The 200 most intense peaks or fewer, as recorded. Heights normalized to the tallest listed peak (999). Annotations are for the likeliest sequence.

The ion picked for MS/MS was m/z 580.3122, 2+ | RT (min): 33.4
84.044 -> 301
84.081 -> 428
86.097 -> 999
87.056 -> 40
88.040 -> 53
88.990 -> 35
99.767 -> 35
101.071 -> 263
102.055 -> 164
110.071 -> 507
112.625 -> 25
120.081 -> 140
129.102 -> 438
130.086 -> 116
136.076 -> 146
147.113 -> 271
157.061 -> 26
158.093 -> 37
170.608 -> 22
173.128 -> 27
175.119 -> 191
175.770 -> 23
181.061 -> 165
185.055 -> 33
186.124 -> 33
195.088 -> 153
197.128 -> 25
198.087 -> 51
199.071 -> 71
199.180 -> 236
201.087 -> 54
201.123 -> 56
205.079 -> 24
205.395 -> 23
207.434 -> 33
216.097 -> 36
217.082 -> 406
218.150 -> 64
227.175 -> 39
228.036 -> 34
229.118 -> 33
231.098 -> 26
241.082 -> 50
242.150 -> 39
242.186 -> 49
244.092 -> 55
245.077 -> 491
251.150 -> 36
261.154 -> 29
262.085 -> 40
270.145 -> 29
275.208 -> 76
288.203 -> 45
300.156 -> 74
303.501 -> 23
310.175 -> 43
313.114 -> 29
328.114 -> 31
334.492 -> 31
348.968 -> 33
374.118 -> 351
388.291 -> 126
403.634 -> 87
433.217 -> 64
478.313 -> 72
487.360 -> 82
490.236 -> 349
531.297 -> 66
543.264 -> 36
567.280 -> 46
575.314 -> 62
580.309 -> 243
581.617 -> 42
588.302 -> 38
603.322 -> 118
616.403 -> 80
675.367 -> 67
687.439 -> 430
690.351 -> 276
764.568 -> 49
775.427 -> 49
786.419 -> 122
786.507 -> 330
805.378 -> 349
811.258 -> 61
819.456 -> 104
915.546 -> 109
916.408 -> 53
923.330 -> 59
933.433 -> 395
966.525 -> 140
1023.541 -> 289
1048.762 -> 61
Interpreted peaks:
- y1, 147.11
- y2, 275.21
- y3, 388.29
- y4, 487.36
- y5, 616.40
- y6, 687.44
- y7, 786.51
- y8, 915.55
- b2, 245.08
- b3, 374.12
- y1-H2O, 129.10
- y1-NH3, 130.09
- a1, 88.04
- a2, 217.08
- prec²⁺, 580.31
- internal EVA, 300.16
- Imm-E-H2O, 84.04
- Imm-K-NH3, 84.08
- Imm-L/I, 86.10
- Imm-E, 102.06
Best hit: DEEVAEVLKK
Estimated confidence: 0.99
PTMs: none | Calculated mass: 1158.6132 Da | Intensity explained: 47% | Bonds covered: 8 of 9 | Precursor neutral mass: 1158.610 Da | Order not fixed by the main ion series: D1-E2

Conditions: The sample analysed here came from Schistosoma mansoni. Peptides were produced with trypsin as the protease.